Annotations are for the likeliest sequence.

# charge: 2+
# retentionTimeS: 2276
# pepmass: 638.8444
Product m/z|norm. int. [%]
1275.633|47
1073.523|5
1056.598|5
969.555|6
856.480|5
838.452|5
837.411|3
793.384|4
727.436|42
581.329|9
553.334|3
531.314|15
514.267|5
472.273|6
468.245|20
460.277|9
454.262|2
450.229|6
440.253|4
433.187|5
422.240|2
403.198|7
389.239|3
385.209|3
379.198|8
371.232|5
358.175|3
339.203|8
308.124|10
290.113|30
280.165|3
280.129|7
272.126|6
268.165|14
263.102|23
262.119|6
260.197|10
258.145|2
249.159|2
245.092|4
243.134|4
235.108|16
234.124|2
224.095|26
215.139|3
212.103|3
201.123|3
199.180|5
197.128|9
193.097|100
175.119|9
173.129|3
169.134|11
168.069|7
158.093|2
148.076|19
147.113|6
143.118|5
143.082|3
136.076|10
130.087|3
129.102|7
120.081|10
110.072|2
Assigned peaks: 147.113 [y1]; 260.197 [y2]; 389.239 [y3]; 460.277 [y4]; 531.314 [y5]; 727.436 [y7]; 856.480 [y8]; 969.555 [y9]; 1056.598 [y10]; 308.124 [b2]; 129.102 [y1-18]; 130.087 [y1-17]; 371.232 [y3-18]; 290.113 [b2-18]; 403.198 [b3-18]; 193.097 [a1]; 280.129 [a2]; 143.082 [int AA]; 169.134 [int PV-28]; 173.129 [int SL-28]; 197.128 [int PV]; 201.123 [int SL]; 215.139 [int LE-28]; 243.134 [int LE]; 268.165 [int PVA]; 272.126 [int AAE]; 339.203 [int PVAA]; 385.209 [int AAEL]; 468.245 [int PVAAE]; 581.329 [int PVAAEL]; 136.076 [immonium Y]
Top hit: (cam)-YSLEPVAAELK
Assignment confidence: 0.90
Mods: carbamidomethylation on the N-terminus; Molecular formula: C58H93N13O19; Calculated monoisotopic mass: 1275.6711 Da; Precursor error: +2.5 ppm; Cleavages seen: 9 of 10

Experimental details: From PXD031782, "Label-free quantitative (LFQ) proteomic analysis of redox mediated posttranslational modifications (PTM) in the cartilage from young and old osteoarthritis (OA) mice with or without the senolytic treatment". Sample from Mus musculus. Conditions of this sample: strain: C57BL/6; material: knee joint cartilage; health: osteoarthritis (anterior cruciate ligament transection). Proteolysis: trypsin. Acquisition was done on Q Exactive HF.